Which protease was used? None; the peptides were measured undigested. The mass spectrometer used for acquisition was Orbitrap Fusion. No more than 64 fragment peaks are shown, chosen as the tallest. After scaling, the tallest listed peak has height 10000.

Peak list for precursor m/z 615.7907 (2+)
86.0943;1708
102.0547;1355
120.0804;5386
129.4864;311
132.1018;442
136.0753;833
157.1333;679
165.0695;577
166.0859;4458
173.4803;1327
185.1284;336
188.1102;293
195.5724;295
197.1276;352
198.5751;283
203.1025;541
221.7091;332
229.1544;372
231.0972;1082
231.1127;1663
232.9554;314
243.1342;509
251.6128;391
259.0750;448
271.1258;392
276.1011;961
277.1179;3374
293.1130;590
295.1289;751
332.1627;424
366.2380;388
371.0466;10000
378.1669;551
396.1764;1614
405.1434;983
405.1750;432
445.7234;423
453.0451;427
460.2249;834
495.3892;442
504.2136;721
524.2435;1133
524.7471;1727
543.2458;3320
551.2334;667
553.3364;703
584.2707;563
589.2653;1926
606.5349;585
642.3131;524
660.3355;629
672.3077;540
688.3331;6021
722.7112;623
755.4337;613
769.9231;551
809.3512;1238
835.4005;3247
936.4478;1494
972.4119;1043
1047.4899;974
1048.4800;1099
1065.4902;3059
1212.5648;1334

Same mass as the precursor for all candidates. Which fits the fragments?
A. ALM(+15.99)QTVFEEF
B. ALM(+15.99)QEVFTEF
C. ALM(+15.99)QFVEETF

B fits best. Matching b and y ions: 8 for A, 13 for B and 7 for C.

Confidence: very high
Peak labels: 86.0943: L/I immonium, 102.0547: E immonium, 120.0804: F immonium, 157.1333: a2, 166.0859: y1, 185.1284: b2, 203.1025: int(TE-CO), 231.0972: int(TE), 276.1011: int(M(+15.99)Q), 277.1179: y2-H2O, 295.1289: y2, 332.1627: b3, 378.1669: y3-H2O, 396.1764: y3, 405.1434: int(M(+15.99)QE), 460.2249: b4, 504.2136: int(M(+15.99)QEV), 543.2458: y4, 589.2653: b5, 642.3131: y5, 660.3355: a6, 688.3331: b6, 835.4005: b7, 936.4478: b8, 1047.4899: b9-H2O, 1065.4902: b9